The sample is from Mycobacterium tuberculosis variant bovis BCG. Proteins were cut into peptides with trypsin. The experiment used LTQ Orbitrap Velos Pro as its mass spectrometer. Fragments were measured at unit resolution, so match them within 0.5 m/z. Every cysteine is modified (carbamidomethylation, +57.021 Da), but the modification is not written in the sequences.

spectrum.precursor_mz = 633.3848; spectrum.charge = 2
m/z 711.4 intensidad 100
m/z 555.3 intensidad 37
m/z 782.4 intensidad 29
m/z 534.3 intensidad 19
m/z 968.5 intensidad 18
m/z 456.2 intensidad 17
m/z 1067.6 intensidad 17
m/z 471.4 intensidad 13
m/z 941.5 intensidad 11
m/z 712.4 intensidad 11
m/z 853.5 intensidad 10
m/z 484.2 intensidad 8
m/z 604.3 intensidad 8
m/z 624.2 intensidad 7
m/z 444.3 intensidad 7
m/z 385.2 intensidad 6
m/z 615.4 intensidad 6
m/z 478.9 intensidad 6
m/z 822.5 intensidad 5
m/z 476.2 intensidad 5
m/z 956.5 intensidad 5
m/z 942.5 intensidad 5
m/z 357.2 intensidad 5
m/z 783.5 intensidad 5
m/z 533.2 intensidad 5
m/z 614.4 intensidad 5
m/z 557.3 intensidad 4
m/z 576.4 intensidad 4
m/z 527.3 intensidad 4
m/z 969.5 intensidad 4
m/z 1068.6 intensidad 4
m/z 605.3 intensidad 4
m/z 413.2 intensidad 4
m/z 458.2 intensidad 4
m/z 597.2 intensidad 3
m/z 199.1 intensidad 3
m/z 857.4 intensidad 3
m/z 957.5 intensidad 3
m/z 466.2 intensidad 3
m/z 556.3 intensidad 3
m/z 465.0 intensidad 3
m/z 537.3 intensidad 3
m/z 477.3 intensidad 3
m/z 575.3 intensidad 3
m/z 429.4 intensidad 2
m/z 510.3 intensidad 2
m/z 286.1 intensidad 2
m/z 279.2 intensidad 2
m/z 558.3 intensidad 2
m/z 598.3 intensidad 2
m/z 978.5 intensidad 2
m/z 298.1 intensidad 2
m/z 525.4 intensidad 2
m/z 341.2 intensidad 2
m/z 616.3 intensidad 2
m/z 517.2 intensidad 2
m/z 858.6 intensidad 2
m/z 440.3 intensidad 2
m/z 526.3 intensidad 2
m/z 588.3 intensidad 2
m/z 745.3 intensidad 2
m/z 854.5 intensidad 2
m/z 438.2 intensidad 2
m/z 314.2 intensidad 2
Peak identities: y4 444.3, y5 557.3, y6 614.4, y7 711.4, y8 782.4, y9 853.5, y10 968.5, y11 1067.6, y11++ 534.3, b2 199.1, b3 298.1, b4 413.2, b5 484.2, b6 555.3, b9 822.5, b11 978.5, b5-H2O 466.2, b6-H2O 537.3, a4 385.2, a5 456.2, a6 527.3, b6 iso1 556.3, y5 iso1 558.3, y7 iso1 712.4, y8 iso1 783.5, y9 iso1 854.5, y10 iso1 969.5, y11 iso1 1068.6
Potential peptides:
1. VVVDAAPGLGVLR 99%
Formula: C57H100N16O16
Matched intensity: 71%
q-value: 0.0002
Measured neutral mass: 1264.755 Da